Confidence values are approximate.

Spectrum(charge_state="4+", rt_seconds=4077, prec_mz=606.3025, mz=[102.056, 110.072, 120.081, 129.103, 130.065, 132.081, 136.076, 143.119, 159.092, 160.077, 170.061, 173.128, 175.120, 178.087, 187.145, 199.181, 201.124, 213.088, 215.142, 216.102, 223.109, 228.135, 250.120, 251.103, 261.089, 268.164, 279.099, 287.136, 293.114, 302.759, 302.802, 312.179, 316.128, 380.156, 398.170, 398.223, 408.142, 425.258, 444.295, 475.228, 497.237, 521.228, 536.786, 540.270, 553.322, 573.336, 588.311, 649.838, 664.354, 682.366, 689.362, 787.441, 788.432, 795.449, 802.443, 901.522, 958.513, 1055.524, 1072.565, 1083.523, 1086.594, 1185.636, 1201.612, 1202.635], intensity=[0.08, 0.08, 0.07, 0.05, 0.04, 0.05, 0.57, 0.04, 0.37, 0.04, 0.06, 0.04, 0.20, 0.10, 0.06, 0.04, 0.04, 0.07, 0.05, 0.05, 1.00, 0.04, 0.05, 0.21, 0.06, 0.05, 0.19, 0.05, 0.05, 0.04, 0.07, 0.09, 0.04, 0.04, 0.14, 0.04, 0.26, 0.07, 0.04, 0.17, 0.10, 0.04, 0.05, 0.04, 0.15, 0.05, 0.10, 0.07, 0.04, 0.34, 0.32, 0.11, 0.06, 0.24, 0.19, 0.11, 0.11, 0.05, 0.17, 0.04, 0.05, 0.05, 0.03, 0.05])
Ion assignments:
immonium E	102.056
immonium H	110.072
immonium Y	136.076
immonium W	159.092
int. SL-CO	173.128
y1	175.120
int. SL	201.124
a2	223.109
int. IN	228.135
b2	251.103
y2	312.179
int. WE	316.128
y8++	536.786
y4	553.322
y5-H2O	664.354
y5	682.366
y6	795.449
y7	958.513
y8-NH3	1055.524
y8	1072.565
y9	1185.636
Leading candidate: SYWEDNKNSLINYLEQIHR
Confidence: 99%
Next best: none
Modifications: none | Elemental formula: C108H160N30O34 | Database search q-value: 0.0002 | Stretches of unproven order: S1-Y2, W3-L10, Q16-I17

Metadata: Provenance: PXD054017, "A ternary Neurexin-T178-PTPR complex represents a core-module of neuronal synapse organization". Species listed for the study: Mus musculus and Rattus norvegicus. Brain or neuron membrane fractions solubilized in CL-91, affinity-purified, run briefly on SDS-PAGE, lanes cut in two sections, in-gel trypsin digest; nanoLC C18, acetic acid/acetonitrile gradient, Orbitrap Elite (CID top10) or Q Exactive HF-X (HCD top25), positive mode. Cleaved with trypsin. Note that fragmentation was by HCD.